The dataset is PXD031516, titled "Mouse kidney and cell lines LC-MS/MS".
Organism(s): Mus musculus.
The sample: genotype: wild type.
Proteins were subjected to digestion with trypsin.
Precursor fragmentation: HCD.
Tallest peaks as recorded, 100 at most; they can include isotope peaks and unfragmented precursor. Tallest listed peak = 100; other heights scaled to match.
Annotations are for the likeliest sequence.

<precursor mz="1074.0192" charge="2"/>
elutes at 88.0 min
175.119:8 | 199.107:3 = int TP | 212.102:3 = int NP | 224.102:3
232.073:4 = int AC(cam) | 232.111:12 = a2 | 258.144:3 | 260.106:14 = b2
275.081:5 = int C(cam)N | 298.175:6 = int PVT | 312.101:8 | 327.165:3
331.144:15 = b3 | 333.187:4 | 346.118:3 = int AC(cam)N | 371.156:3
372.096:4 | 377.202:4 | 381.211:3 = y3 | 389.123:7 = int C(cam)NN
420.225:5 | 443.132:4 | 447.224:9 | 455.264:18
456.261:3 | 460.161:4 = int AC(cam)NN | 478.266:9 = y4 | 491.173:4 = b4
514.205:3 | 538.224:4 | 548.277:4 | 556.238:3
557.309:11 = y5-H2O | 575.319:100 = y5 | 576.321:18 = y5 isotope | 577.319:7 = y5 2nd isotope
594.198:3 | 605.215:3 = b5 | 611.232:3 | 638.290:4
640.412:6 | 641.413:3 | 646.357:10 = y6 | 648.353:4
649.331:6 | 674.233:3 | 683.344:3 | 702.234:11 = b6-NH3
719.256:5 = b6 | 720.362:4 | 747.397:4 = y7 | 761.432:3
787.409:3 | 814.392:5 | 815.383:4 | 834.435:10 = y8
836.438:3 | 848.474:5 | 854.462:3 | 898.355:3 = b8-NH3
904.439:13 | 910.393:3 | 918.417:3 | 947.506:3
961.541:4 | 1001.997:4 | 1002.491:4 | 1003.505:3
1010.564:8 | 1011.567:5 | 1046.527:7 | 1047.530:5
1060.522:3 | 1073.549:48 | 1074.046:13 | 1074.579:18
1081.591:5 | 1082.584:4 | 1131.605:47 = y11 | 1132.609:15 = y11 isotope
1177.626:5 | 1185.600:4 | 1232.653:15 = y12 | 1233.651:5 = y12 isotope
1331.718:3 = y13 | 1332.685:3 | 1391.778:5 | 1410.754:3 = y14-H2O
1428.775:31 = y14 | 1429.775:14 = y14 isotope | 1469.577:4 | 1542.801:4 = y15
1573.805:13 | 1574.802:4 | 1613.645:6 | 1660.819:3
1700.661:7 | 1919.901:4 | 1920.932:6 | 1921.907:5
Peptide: C(cam)VAC(cam)NNPVTPSLSTAPPSFK [high, 99%]
Modifications: carbamidomethylation on C1 and carbamidomethylation on C4
Error: +2.4 ppm
Bonds covered: 14 of 19
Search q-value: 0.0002
Protein: E3 SUMO-protein ligase RanBP2 (Ranbp2, Q9ERU9)
Organism: Mus musculus
Precursor neutral mass: 2146.024 Da
Residues the ladder does not order: C1-V2, P10-L12, S18-K20